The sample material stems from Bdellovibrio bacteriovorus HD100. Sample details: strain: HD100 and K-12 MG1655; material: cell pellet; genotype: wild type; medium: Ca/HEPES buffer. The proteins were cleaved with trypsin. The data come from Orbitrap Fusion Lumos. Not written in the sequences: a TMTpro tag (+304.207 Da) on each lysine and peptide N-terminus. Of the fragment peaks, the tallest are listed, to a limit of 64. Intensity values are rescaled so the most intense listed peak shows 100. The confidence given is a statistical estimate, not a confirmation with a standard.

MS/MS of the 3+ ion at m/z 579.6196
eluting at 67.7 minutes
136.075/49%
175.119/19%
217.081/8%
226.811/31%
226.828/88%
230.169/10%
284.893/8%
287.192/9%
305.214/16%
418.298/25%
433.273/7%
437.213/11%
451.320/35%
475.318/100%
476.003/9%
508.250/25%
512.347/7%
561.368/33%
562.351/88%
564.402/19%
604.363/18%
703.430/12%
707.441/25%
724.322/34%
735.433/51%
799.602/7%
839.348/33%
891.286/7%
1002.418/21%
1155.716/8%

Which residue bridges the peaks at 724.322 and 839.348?
It works out to 115.026, which fits aspartate (D) (residue mass 115.027).

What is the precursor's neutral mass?
1735.837 Da = 3 × (m/z − 1.00728).

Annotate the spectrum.
| m/z | ion |
|---|---|
| 175.119 | y1 |
| 437.213 | y3 |
| 508.250 | y4 |
| 724.322 | y6 |
| 839.348 | y7 |
| 1002.418 | y8 |
| 418.298 | b1 |
| 475.318 | b2 |
| 735.433 | b4 |
| 707.441 | a4 |
| 217.081 | SE internal |
| 136.075 | Y immonium |
| 305.214 | intact tag |

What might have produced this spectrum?
LGPYYDSEAFDR
Probability: 0.99

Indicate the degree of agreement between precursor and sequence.
The calculated m/z is 579.6199, so the error is -0.5 ppm.

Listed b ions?
b1, b2 and b4.

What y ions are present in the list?
y1, y3, y4, y6, y7 and y8.